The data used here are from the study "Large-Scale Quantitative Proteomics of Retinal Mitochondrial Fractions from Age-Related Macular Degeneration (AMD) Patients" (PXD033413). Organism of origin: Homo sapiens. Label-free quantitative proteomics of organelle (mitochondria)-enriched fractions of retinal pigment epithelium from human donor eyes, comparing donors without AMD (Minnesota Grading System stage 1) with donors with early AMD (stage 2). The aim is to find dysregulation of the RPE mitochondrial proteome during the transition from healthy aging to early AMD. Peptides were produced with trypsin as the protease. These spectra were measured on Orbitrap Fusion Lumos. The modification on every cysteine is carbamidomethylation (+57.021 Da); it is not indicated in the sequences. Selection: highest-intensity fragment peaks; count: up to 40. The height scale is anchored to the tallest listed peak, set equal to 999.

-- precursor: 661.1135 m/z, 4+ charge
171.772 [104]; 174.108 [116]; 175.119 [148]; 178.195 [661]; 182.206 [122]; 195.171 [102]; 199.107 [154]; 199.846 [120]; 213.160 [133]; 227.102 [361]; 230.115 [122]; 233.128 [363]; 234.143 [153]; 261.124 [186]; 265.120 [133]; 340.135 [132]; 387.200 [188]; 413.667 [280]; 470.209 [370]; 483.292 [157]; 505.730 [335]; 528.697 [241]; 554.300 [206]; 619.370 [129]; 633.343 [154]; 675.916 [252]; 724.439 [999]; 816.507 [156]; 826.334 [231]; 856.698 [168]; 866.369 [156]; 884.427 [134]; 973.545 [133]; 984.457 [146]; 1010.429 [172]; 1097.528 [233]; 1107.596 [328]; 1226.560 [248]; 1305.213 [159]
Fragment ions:
  175.12 y(1)
  619.37 y(11)++
  675.92 y(12)++
  724.44 y(13)++
  483.29 y(13)+++
  816.51 y(15)++
  826.33 b(7)
  413.67 b(7)++
  470.21 b(8)++
  1010.43 b(9)
  505.73 b(9)++
  1107.60 b(21)++
  213.16 internal LV
Sequence: DRHCAADLALAPLGDAQLVLLRPR (good, 90%)
Mods: only the fixed ones; Chemical formula: C114H193N37O33S; Bond coverage: 8 of 23; Taxon: Homo sapiens; Neutral mass: 2640.425 Da; Order taken from the database: D1-D7, L10-A11, G14-L21, R22-P23